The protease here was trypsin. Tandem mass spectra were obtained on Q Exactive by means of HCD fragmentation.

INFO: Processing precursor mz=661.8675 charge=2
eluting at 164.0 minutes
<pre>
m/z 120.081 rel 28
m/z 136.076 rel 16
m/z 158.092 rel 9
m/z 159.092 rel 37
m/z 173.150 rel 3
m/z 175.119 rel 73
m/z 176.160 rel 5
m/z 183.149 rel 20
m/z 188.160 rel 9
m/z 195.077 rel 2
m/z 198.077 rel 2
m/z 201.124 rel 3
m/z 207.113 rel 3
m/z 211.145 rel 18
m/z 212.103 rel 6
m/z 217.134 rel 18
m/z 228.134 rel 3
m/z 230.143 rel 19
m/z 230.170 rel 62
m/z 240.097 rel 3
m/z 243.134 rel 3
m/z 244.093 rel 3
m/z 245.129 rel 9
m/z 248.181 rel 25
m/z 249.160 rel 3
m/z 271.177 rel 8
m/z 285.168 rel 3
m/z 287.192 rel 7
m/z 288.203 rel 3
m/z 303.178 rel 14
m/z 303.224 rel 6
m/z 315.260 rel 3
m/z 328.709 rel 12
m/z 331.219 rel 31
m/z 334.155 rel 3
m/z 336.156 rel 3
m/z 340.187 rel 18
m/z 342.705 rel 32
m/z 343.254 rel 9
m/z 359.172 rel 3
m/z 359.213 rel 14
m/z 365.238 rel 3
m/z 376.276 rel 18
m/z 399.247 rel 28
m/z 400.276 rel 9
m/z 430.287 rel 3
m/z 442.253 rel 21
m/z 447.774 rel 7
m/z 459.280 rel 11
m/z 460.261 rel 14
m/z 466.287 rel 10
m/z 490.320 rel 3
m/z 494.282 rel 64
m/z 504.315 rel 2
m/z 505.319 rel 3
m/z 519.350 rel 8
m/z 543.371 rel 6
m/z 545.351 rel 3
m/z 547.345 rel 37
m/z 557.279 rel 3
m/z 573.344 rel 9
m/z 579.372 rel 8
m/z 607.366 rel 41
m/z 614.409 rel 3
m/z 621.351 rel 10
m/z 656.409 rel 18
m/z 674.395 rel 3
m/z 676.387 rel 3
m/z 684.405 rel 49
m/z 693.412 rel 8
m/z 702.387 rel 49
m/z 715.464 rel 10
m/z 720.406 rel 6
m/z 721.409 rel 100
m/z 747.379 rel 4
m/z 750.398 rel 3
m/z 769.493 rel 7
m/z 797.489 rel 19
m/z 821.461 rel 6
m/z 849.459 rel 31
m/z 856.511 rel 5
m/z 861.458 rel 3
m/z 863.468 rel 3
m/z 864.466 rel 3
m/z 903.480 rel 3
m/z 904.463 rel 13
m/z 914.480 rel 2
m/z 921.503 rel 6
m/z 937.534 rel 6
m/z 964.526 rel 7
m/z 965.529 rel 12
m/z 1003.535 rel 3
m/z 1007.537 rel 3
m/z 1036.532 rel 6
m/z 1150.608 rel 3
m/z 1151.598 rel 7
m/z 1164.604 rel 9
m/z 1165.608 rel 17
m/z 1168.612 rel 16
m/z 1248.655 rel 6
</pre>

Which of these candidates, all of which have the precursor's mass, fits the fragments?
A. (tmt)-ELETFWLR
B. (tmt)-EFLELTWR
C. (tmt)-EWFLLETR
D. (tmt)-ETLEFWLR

Candidate D.

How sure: 99%
Interpreted peaks:
imm(F): 120.08
y1-NH3: 158.09
imm(W): 159.09
y1: 175.12
cleaved tag: 230.17
y2-NH3: 271.18
y2: 288.20
a1: 331.22
b1: 359.21
b2-H2O: 442.25
b2: 460.26
a3: 545.35
b3: 573.34
y4: 621.35
a4: 674.40
b4: 702.39
y5: 750.40
a5: 821.46
b5: 849.46
y7: 964.53